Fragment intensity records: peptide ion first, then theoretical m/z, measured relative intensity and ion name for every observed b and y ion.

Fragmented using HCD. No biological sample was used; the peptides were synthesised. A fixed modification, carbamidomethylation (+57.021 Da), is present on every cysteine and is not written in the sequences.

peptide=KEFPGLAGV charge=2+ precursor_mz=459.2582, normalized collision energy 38
* 800.4301;447 b8
* 743.4086;536 b7
* 672.3715;4222 b6
* 559.2875;4569 b5
* 513.3031;630 y6
* 405.2133;2351 b3
* 258.1448;1398 b2
* 246.1448;1186 y3
* 175.1077;9999 y2
* 118.0863;8095 y1

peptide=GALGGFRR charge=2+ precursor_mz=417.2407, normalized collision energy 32
* 705.4155;637 y6
* 659.3624;1411 b7
* 592.3314;3122 y5
* 388.7299;1637 y7++
* 353.2114;4865 y6++
* 296.6693;1304 y5++
* 242.1499;769 b3
* 175.1190;9999 y1
* 129.0659;1847 b2

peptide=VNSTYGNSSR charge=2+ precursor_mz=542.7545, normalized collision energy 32
* 985.4333;3100 y9
* 871.3904;9999 y8
* 784.3584;3523 y7
* 683.3107;7216 y6
* 520.2474;6620 y5
* 349.1830;1056 y3
* 301.1506;853 b3
* 214.1186;4836 b2
* 175.1190;1249 y1

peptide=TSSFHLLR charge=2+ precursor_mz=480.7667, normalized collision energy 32
* 859.4785;1554 y7
* 772.4464;6308 y6
* 685.4144;3579 y5
* 538.3460;6508 y4
* 430.2429;4150 y7++
* 401.2871;5043 y3
* 386.7269;3174 y6++
* 343.2108;2033 y5++
* 288.2030;2766 y2
* 269.6766;4497 y4++
* 189.0870;1903 b2
* 175.1190;9999 y1

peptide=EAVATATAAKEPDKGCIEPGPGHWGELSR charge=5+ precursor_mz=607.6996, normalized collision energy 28
* 855.0834;1279 y24+++
* 831.4044;1405 y23+++
* 826.3859;1374 y15++
* 797.8752;676 y14++
* 797.7219;1204 y22+++
* 774.0428;1778 y21+++
* 750.3638;1382 y20+++
* 747.3784;2315 y6
* 717.8599;645 y13++
* 664.6512;3012 y18+++
* 661.3178;836 y12++
* 596.7965;9999 y11++
* 561.2991;3064 y5
* 548.2701;1056 y10++
* 519.7594;1279 y9++
* 504.2776;435 y4
* 398.2001;1821 y11+++
* 375.2350;394 y3
* 300.1554;790 b3
* 201.0870;2790 b2
* 175.1190;807 y1

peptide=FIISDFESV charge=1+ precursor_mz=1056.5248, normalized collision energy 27
* 939.4458;3264 b8
* 909.4564;176 y8
* 852.4138;7236 b7
* 796.3723;3779 y7
* 723.3712;5732 b6
* 683.2883;3198 y6
* 596.2562;807 y5
* 576.3028;7734 b5
* 481.2293;1416 y4
* 461.2758;2342 b4
* 374.2438;4257 b3
* 334.1609;1224 y3
* 261.1598;9999 b2
* 205.1183;659 y2
* 118.0863;166 y1

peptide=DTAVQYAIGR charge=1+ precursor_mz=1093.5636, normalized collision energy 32
* 978.5367;9999 y9
* 877.4890;525 y8
* 862.4305;336 b8
* 806.4519;272 y7
* 749.3464;1925 b7
* 707.3835;460 y6
* 678.3093;1551 b6
* 579.3250;976 y5
* 515.2460;1374 b5
* 416.2616;881 y4
* 387.1874;2514 b4
* 345.2245;674 y3
* 288.1190;2296 b3
* 232.1404;907 y2
* 175.1190;2402 y1